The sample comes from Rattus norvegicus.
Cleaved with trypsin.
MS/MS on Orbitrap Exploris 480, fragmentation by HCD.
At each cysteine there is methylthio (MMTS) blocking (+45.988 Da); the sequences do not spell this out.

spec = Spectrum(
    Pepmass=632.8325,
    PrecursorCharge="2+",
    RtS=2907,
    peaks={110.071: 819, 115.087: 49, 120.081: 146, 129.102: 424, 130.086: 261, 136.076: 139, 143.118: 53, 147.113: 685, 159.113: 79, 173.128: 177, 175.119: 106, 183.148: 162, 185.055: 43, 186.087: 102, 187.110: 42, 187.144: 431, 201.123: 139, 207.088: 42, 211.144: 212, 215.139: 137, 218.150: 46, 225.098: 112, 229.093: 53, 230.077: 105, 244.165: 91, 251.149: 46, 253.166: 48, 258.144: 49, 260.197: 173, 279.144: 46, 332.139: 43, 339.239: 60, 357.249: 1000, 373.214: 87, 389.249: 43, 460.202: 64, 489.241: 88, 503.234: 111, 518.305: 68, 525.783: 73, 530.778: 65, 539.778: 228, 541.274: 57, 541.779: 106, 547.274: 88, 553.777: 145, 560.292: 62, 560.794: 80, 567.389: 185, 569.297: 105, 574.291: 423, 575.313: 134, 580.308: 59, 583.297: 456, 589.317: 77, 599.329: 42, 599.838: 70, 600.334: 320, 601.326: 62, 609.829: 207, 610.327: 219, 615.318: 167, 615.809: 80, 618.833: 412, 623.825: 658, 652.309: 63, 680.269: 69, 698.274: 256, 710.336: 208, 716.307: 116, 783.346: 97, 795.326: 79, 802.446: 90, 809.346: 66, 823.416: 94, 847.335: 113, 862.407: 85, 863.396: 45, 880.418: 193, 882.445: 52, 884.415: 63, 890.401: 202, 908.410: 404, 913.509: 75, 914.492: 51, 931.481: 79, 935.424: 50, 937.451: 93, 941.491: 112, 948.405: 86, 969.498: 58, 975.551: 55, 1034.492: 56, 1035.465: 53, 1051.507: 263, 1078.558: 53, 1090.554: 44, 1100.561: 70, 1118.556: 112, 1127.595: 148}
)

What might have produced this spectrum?
* WHNENNLLPK [good]

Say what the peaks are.
  110.071 H immonium
  129.102 y1-H2O
  130.086 y1-NH3
  147.113 y1
  244.165 y2
  332.139 b5-H2O(2+)
  339.239 y3-H2O
  357.249 y3
  530.778 y9-H2O(2+)
  539.778 y9(2+)
  623.825 parent-H2O(2+)
  795.326 b6
  890.401 b7-H2O
  908.410 b7
  941.491 y8
  1078.558 y9
  1118.556 b9